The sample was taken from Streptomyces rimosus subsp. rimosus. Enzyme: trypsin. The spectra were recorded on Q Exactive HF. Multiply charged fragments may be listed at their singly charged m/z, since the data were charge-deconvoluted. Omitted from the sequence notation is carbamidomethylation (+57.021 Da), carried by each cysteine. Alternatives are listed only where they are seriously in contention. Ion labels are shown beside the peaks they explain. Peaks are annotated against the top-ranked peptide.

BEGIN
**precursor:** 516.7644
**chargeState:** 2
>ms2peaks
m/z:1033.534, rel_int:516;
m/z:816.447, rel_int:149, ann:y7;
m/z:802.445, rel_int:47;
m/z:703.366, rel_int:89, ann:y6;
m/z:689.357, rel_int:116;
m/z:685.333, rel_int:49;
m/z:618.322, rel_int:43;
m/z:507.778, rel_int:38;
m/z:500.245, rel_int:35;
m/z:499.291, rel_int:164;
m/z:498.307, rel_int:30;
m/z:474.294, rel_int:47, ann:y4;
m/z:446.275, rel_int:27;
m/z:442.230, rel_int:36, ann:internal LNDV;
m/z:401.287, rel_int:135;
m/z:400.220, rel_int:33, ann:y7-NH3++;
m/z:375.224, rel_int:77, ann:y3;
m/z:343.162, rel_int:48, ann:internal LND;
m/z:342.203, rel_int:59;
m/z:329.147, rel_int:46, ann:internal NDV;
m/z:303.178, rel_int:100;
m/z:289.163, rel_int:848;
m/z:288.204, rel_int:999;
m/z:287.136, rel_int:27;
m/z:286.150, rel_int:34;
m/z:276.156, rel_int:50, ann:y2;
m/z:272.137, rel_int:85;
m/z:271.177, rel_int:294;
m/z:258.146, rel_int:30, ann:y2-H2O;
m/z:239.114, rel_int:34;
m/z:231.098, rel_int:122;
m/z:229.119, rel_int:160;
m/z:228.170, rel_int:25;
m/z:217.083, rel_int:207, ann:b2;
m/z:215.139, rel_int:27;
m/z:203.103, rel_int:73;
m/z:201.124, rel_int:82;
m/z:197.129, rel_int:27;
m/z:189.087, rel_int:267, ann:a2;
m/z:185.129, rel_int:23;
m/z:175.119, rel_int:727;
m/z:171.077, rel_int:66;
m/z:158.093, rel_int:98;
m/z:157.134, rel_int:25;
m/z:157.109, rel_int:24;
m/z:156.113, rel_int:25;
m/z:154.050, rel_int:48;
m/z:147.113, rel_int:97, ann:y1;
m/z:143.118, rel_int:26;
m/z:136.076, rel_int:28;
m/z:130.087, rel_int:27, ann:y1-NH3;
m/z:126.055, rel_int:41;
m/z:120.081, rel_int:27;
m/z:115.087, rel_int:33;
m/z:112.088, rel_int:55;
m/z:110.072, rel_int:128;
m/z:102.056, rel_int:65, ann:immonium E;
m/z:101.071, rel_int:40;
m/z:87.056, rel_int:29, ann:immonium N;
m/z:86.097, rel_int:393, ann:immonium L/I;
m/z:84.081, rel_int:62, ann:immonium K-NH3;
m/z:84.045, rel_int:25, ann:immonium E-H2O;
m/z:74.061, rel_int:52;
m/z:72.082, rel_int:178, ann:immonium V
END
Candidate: SELNDVVEK [almost certain, 99%]
Calculated monoisotopic mass: 1031.5135 Da
Bonds covered: 6 of 8
Protein's organism: Streptomyces rimosus
Observed mass: 1031.514 Da
Order not shown by the fragments: S1-E2, N4-D5